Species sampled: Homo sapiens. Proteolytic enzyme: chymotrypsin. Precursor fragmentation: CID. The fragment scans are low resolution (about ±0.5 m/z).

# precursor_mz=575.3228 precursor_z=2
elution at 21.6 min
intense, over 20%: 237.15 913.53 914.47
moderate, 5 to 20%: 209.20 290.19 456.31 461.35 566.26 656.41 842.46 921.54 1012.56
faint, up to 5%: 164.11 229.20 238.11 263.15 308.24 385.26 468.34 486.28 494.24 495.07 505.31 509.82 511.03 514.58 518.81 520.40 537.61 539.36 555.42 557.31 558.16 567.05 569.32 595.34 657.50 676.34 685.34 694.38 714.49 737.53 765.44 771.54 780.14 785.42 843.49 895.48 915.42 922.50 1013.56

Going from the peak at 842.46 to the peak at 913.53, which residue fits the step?
The two peaks differ by 71.07; this matches alanine (A), residue mass 71.04.

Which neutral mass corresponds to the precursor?
Using (m/z − 1.00728) × 2, the mass is 1148.631 Da.

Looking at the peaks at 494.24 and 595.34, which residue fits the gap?
Delta = 101.10; match: threonine (T) (residue mass 101.05).

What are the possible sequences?
HVAGETVARPL - 99%

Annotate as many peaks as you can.
229.20 = y2 | 385.26 = y3 | 456.31 = y4 | 555.42 = y5 | 656.41 = y6 | 785.42 = y7 | 842.46 = y8 | 913.53 = y9 | 1012.56 = y10 | 237.15 = b2 | 308.24 = b3 | 494.24 = b5 | 595.34 = b6 | 694.38 = b7 | 765.44 = b8 | 921.54 = b9 | 461.35 = b9²⁺ | 290.19 = b3-H2O | 209.20 = a2 | 566.26 = precursor-H2O²⁺ | 495.07 = b5 13C | 657.50 = y6 13C | 843.49 = y8 13C | 914.47 = y9 13C | 922.50 = b9 13C | 1013.56 = y10 13C

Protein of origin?
Lysosomal alpha-glucosidase (GAA, P10253), residues 717 to 727.